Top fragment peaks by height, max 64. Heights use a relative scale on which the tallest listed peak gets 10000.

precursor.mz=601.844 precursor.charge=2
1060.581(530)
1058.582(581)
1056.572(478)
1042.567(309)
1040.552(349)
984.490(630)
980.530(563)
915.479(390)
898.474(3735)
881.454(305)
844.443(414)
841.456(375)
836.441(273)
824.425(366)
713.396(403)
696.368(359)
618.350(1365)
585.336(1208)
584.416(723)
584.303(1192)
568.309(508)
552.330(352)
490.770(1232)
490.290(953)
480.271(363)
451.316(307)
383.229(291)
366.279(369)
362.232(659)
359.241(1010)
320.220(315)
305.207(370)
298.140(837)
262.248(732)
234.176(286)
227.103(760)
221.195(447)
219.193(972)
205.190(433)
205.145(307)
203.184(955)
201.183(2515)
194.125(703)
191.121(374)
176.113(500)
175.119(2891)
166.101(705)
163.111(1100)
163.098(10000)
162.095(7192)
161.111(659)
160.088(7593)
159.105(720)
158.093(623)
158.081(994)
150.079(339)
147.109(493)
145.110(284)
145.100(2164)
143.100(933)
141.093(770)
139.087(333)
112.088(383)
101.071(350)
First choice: [iTRAQ8plex]-GQQPEAIR, high
Chemical formula: C44[13C]7H87N16[15N]O16
Monoisotopic mass: 1201.6722 Da
Intensity explained: 24%
Protein: EH domain-containing protein 2 (EHD2, Q9NZN4)
Protein positions: 12-19
Organism: Homo sapiens
Order taken from the database: P4-E5
Fragment assignments:
1060.581(530) (n/a)
1058.582(581) (n/a)
1056.572(478) (n/a)
1042.567(309) (n/a)
1040.552(349) (n/a)
984.490(630) (n/a)
980.530(563) (n/a)
915.479(390) (b_6)
898.474(3735) (b_6-NH3)
881.454(305) (n/a)
844.443(414) (b_5)
841.456(375) (y_7)
836.441(273) (n/a)
824.425(366) (y_7-NH3)
713.396(403) (y_6)
696.368(359) (y_6-NH3)
618.350(1365) (b_3)
585.336(1208) (y_5)
584.416(723) (n/a)
584.303(1192) (n/a)
568.309(508) (y_5-NH3)
552.330(352) (n/a)
490.770(1232) (n/a)
490.290(953) (b_2)
480.271(363) (n/a)
451.316(307) (n/a)
383.229(291) (n/a)
366.279(369) (n/a)
362.232(659) (b_1)
359.241(1010) (y_3)
320.220(315) (n/a)
305.207(370) (n/a)
298.140(837) (int(PEA))
262.248(732) (n/a)
234.176(286) (n/a)
227.103(760) (n/a)
221.195(447) (n/a)
219.193(972) (n/a)
205.190(433) (n/a)
205.145(307) (n/a)
203.184(955) (n/a)
201.183(2515) (n/a)
194.125(703) (n/a)
191.121(374) (n/a)
176.113(500) (n/a)
175.119(2891) (y_1)
166.101(705) (n/a)
163.111(1100) (n/a)
163.098(10000) (n/a)
162.095(7192) (n/a)
161.111(659) (n/a)
160.088(7593) (n/a)
159.105(720) (n/a)
158.093(623) (y_1-NH3)
158.081(994) (n/a)
150.079(339) (n/a)
147.109(493) (n/a)
145.110(284) (n/a)
145.100(2164) (n/a)
143.100(933) (n/a)
141.093(770) (n/a)
139.087(333) (n/a)
112.088(383) (imm. R-NH3)
101.071(350) (imm. Q)

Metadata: The sample under study is from Homo sapiens. Tissue ground in liquid nitrogen, extracted in SDS/DTT/Tris buffer at 95 °C with sonication, tryptic digestion, iTRAQ labelling, LC-MS/MS on a Q Exactive. Recorded for this sample: material: uterosacral ligament connective tissue. Cleavage enzyme: trypsin. The data come from Q Exactive.